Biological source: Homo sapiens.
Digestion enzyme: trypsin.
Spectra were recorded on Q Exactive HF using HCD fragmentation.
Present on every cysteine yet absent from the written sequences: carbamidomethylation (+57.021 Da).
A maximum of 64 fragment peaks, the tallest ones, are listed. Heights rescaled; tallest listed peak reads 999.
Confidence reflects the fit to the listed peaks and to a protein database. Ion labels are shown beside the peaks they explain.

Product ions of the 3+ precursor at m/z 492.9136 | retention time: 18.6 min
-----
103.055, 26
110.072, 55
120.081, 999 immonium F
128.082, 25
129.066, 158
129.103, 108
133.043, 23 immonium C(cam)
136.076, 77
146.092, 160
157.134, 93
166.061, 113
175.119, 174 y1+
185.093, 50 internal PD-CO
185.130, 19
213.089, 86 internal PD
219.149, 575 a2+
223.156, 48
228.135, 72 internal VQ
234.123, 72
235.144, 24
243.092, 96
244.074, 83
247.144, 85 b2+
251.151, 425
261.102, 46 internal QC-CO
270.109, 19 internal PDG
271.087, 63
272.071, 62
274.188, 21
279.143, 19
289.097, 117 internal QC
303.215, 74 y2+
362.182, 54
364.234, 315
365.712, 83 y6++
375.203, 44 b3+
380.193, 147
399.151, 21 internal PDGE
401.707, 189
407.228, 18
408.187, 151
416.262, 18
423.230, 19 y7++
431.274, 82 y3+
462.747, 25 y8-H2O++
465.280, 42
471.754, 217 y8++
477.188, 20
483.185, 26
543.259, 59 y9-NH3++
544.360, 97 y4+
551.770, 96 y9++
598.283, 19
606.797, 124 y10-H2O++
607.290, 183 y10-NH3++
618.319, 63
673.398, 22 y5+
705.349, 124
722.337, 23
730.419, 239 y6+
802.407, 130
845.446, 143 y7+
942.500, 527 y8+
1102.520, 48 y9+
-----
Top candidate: FVQCPDGELQKR
Match probability: 0.99
Precursor mass error: -0.1 ppm
Bond coverage: 10 of 11
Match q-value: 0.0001
Protein: RuvB-like 2 (RUVBL2, Q9Y230)
Position in protein: 224-235
Protein's organism: Homo sapiens
Measured neutral mass: 1475.719 Da